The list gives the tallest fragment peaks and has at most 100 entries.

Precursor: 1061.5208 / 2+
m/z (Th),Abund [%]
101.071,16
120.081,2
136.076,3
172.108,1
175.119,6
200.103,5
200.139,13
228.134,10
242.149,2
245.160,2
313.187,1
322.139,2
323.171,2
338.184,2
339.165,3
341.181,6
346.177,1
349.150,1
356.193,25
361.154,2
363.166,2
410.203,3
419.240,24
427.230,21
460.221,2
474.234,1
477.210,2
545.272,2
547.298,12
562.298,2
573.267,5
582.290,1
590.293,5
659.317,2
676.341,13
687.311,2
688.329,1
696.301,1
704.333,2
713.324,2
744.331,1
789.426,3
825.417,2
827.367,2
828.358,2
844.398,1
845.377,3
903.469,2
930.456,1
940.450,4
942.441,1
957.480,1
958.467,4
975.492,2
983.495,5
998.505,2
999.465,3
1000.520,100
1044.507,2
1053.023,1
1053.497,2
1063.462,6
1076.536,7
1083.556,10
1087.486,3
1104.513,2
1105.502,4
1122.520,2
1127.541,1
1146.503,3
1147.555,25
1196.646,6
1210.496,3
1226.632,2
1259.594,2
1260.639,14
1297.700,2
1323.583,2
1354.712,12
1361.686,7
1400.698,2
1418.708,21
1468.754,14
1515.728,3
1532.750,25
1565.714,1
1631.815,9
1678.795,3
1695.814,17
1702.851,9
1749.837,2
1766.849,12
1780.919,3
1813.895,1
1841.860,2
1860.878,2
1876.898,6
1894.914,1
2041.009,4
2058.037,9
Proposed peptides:
1. NLQAYNGTLM(ox)PNIEQPFR [secure]
Modifications: oxidation on M10
Precursor error: -2.0 ppm
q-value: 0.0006
Measured neutral mass: 2121.027 Da
Annotated peaks: 101.071 imm(Q), 120.081 imm(F), 136.076 imm(Y), 172.108 int. QA-CO, 175.119 y1, 200.103 int. QA, 200.139 a2, 228.134 b2, 242.149 int. LQ, 313.187 int. LQA, 338.184 b3-H2O, 339.165 b3-NH3, 349.150 int. AYN, 356.193 b3, 363.166 int. QAY, 410.203 b4-NH3, 419.240 y3, 427.230 b4, 477.210 int. QAYN, 547.298 y4, 562.298 a5, 573.267 b5-NH3, 582.290 int. PNIEQ, 590.293 b5, 659.317 y5-NH3, 676.341 y5, 687.311 b6-NH3, 704.333 b6, 744.331 b7-NH3, 789.426 y6, 844.398 b8-H2O, 845.377 b8-NH3, 903.469 y7, 957.480 b9-H2O, 958.467 b9-NH3, 975.492 b9, 983.495 y8-NH3, 1000.520 y8, 1083.556 y9-CH4SO, 1104.513 b10-H2O, 1105.502 b10-NH3, 1122.520 b10, 1147.555 y9, 1196.646 y10-CH4SO, 1260.639 y10, 1354.712 y12-CH4SO, 1361.686 y11, 1400.698 y12-H2O, 1418.708 y12, 1468.754 y13-CH4SO, 1515.728 y13-NH3, 1532.750 y13, 1631.815 y14-CH4SO, 1678.795 y14-NH3, 1695.814 y14, 1702.851 y15-CH4SO, 1749.837 y15-NH3, 1766.849 y15, 1876.898 y16-H2O, 1894.914 y16

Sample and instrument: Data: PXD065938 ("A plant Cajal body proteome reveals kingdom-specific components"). The sample analysed here came from Nicotiana benthamiana. Enzyme: trypsin. Fragment peaks have been charge-reduced to 1+ wherever their charge could be determined.